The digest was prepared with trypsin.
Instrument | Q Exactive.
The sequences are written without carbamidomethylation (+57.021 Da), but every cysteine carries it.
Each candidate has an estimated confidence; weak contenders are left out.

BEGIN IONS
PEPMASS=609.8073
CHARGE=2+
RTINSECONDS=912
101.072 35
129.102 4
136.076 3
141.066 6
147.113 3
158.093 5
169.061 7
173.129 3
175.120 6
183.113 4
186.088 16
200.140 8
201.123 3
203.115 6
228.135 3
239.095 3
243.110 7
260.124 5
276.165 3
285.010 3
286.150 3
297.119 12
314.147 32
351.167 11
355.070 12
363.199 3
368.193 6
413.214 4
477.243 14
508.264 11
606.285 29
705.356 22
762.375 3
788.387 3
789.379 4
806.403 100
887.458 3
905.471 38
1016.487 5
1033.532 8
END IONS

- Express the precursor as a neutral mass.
  Evaluating 2 × (m/z − 1.00728) gives 1217.600 Da.

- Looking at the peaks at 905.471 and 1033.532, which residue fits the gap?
  Difference 128.061, in line with glutamine (Q) (residue mass 128.059).

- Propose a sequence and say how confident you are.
  ANQVTVENSTR 0.99

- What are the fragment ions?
  y1 at 175.120, y2 at 276.165, y3 at 363.199, y4 at 477.243, y5 at 606.285, y6 at 705.356, y7 at 806.403, y8 at 905.471, y9 at 1033.532, b2 at 186.088, b3 at 314.147, b4 at 413.214, y7-H2O at 788.387, y7-NH3 at 789.379, y8-H2O at 887.458, y9-H2O++ at 508.264, b2-NH3 at 169.061, b3-NH3 at 297.119, a2 at 158.093, a3 at 286.150, internal VT-CO at 173.129, internal VT-H2O at 183.113, internal QV-CO at 200.140, internal VT at 201.123, internal QV at 228.135, internal NQ at 243.110, imm(Q) at 101.072

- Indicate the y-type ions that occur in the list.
  y1, y2, y3, y4, y5, y6, y7, y8 and y9.